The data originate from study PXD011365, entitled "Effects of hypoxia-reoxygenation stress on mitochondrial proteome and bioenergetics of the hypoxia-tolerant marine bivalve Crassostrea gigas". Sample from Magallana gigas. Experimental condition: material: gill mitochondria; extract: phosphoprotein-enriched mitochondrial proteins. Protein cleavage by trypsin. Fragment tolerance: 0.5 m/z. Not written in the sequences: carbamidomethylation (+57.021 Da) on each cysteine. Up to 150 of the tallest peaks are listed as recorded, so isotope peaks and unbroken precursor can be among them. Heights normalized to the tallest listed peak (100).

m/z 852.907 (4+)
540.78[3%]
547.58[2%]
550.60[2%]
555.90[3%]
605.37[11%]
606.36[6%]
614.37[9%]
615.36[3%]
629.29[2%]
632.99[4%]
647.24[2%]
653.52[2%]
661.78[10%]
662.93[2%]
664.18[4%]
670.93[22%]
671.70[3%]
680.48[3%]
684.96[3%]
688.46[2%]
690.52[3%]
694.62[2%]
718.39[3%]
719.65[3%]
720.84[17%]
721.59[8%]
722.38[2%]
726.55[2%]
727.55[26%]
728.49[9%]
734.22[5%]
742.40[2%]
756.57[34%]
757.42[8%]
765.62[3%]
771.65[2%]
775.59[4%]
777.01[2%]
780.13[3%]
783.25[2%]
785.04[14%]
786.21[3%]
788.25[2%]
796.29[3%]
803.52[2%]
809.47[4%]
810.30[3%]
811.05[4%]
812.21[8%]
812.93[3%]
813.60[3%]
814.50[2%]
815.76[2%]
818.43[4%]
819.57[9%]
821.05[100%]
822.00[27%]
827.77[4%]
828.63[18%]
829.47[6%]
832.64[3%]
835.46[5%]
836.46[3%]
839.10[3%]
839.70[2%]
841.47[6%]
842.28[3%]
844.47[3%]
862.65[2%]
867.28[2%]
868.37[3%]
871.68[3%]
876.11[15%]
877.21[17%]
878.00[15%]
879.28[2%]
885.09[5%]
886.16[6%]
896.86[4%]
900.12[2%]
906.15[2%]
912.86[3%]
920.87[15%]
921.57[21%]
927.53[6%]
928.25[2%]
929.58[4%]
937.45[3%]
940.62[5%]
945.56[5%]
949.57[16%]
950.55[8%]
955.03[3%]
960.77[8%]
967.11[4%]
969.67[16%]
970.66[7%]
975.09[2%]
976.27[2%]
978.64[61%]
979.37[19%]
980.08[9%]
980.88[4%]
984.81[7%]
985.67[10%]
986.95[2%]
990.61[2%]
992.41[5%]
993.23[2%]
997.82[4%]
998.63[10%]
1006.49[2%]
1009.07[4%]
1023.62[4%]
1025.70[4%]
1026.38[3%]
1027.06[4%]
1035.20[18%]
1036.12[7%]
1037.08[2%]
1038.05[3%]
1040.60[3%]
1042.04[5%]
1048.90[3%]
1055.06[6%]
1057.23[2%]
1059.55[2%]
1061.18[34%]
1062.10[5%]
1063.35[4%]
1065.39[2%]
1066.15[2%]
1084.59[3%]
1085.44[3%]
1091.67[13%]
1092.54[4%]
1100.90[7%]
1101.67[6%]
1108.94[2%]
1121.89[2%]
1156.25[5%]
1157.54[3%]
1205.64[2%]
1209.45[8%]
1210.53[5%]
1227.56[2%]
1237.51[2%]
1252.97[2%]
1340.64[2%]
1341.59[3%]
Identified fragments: 1227.56 is y11, 720.84 is y13^2+ +NV, 756.57 is y14^2+ +A, 821.05 is y15^2+ +E, 920.87 is y17^2+ +SI, 978.64 is y18^2+ +D, 1035.20 is y19^2+ +L, 1061.18 is y29^3+, 629.29 is b6, 605.37 is b11^2+, 1340.64 is b12 +M, 670.93 is b12^2+, 727.55 is b13^2+ +L, 785.04 is b14^2+ +D, 828.63 is b15^2+ +S, 949.57 is b17^2+ +IE, 969.67 is y18-H2O^2+, 819.57 is b15-H2O^2+, 614.37 is y11^2+ or y17^3+, 1091.67 is b20^2+ or y20-H2O^2+, 1209.45 is b11 or y11-H2O
Candidate peptides:
#1 DLGMLVHEQGEMLDSIEANVETTAVHVEEGR (prob. 99%)
Mods: none
Molecular formula: C142H230N40O53S2
Calculated mass: 3407.5973 Da
Matched intensity: 44%
Measured neutral mass: 3407.599 Da